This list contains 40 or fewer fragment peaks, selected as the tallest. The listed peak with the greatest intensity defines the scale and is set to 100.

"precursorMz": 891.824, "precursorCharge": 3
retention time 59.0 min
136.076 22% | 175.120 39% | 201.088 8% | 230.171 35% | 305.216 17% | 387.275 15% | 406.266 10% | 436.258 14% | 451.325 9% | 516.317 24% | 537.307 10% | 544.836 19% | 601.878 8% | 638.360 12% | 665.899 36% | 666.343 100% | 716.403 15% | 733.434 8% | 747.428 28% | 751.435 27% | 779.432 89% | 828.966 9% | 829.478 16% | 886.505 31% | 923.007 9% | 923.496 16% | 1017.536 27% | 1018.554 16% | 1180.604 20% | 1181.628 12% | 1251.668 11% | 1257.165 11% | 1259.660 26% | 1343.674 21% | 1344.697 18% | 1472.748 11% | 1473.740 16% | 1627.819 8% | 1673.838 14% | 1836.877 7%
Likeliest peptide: (+304.21)-TK(+304.21)YSLEYYMGLAEELVR, 99%
Modifications: a TMTpro tag on the N-terminus and a TMTpro tag on K2; Elemental formula: C110[13C]14H195N23[15N]4O35S; Theoretical neutral mass: 2672.4381 Da; Bond coverage: 11 of 16; Neutral mass: 2672.450 Da; Order not shown by the fragments: K2-S4, L5-E6, A12-E13, L15-V16
Fragment ions:
m/z 136.08: imm Y
m/z 175.12: y1
m/z 201.09: AE internal
m/z 305.22: tag ion
m/z 387.28: y3
m/z 406.27: b1
m/z 516.32: y4
m/z 544.84: b4^2
m/z 665.90: b6^2
m/z 716.40: y6
m/z 747.43: b7^2
m/z 828.97: b8^2
m/z 829.48: y7
m/z 886.51: y8
m/z 923.01: b10^2
m/z 1017.54: y9
m/z 1180.60: y10
m/z 1343.67: y11

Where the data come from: Derived from Mus musculus. Sample conditions: material: medial prefrontal cortex. Protease for the digest: trypsin. The peptides were measured on Orbitrap Fusion Lumos.